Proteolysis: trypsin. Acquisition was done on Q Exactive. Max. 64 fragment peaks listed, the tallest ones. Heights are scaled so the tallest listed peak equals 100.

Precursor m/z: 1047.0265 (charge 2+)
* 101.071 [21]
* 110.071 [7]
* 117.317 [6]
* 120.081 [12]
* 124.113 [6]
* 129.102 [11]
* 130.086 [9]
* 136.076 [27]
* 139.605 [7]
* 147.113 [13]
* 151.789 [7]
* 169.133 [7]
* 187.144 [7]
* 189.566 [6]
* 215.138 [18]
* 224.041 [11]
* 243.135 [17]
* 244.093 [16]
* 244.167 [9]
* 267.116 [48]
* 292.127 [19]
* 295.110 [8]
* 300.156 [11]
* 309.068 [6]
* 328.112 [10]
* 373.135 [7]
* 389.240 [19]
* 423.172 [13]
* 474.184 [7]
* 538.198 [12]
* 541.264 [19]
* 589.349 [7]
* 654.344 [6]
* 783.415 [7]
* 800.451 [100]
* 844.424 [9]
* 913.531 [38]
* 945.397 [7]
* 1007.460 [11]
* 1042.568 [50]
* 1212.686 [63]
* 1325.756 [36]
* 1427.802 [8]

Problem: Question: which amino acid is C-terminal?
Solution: Lysine, i.e. K.

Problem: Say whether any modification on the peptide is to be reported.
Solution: No, nothing to report.

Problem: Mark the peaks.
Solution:
Imm-Q	101.071
y1-H2O	129.102
y1-NH3	130.086
Imm-Y	136.076
y1	147.113
internal TL-CO	187.144
internal TL	215.138
internal IE	243.135
internal QD	244.093
a2	267.116
internal YQ	292.127
b2	295.110
internal GIE	300.156
internal QDE	373.135
y3	389.240
b3	423.172
internal QDET	474.184
b4	538.198
internal PNTVE	541.264
y5	589.349
internal PNTVEL	654.344
y7-NH3	783.415
y7	800.451
y8	913.531
y9	1042.568
y11	1212.686
y12	1325.756

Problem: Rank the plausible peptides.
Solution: MYQDETLGIELPNTVELK
Posterior probability: 0.99

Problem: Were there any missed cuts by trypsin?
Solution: None present.

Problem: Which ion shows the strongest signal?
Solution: You are looking at y7 at m/z 800.451, which corresponds to the last 7 residues (PNTVELK), charge 1+.